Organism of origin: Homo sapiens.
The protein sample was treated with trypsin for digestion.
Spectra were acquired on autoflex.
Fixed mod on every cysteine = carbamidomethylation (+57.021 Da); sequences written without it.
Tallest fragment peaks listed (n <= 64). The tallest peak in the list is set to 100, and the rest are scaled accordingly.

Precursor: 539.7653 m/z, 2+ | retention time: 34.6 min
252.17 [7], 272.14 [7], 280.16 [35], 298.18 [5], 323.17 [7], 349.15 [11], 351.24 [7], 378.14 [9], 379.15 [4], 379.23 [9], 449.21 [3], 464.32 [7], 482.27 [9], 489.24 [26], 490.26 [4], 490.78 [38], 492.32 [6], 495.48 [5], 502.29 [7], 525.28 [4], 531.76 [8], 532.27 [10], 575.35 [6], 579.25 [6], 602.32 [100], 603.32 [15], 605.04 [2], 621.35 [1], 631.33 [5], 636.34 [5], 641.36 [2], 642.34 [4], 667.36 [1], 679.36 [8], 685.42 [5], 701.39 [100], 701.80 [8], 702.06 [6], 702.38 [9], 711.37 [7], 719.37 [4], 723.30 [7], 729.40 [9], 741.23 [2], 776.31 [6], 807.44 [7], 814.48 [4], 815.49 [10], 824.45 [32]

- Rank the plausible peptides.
  S[Phospho]PLVLEANR
ID confidence: 99%

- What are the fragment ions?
  y6 = 701.39; y5 = 602.32; parent-H3PO4²⁺ = 490.78; b3-H3PO4 = 280.16; y4 = 489.24; b3 = 378.14; b4-H3PO4 = 379.23; y2-NH3 = 272.14; b5-H3PO4 = 492.32; y7 = 814.48; b6-H3PO4 = 621.35

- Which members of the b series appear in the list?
  b3.

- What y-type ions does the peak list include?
  y4, y5, y6 and y7.

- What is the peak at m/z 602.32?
  For m/z 602.32, the assignment is y5: the last 5 residues (LEANR), charge 1+.